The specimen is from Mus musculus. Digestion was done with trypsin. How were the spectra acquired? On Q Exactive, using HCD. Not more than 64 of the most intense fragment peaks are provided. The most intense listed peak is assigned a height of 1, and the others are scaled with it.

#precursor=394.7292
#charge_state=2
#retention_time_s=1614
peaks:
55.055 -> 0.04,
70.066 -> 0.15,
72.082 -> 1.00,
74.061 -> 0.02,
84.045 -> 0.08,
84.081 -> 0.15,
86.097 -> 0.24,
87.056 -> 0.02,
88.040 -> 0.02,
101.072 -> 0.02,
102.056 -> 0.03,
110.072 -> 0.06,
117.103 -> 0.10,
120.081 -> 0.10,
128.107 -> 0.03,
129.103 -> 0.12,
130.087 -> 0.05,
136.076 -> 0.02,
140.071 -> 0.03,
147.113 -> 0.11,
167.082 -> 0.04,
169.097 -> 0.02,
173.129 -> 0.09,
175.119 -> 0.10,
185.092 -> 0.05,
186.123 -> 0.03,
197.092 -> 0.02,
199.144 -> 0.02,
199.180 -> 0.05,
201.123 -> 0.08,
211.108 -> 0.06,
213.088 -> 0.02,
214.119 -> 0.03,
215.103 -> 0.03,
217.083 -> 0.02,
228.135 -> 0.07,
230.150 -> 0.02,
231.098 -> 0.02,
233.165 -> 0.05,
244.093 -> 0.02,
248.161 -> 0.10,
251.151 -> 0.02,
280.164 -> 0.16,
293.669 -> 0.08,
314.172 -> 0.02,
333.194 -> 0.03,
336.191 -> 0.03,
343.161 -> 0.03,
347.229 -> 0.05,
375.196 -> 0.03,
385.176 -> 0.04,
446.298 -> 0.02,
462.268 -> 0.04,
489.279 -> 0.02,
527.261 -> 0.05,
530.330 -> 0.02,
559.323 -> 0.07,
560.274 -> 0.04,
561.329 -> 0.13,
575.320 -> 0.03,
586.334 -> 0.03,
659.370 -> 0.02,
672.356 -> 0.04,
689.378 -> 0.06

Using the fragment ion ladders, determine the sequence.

Precursor (2+) at m/z 394.7292: neutral mass 787.444 Da.

Stepping through the y ions from the C-terminus, beginning from water plus a proton (19.018):
y1 147.113: +128.095 = K
y2 248.161: +101.048 = T
y3 347.229: +99.068 = V
y4 446.298: +99.069 = V
y5 561.329: +115.031 = D
y6 689.378: +128.049 = Q
Whole peptide (MH+) minus the last y ion: 99.07 = V

In the b series, reading runs from the N-terminus and begins at a proton (1.007):
b2 228.135: +227.128 = a gap consistent with A + R, or L/I + N, or Q + V
b3 343.161: +115.026 = D

The match is the peptide VQDVVTK. Its calculated mass is 787.444 Da.

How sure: very high
Interpreted peaks:
72.082	immonium V
84.081	immonium K-NH3
561.329	y(5)
129.103	y(1)-H2O
147.113	y(1)
248.161	y(2)
173.129	VT-CO internal
84.045	immonium Q-NH3
201.123	VT internal
228.135	b(2)
689.378	y(6)
211.108	b(2)-NH3
347.229	y(3)
130.087	y(1)-NH3
672.356	y(6)-NH3
343.161	b(3)
336.191	y(6)-H2O++
215.103	DV internal
446.298	y(4)
88.040	immonium D
101.072	immonium Q
74.061	immonium T
314.172	DVV internal
244.093	QD internal
199.144	VV internal
230.150	y(2)-H2O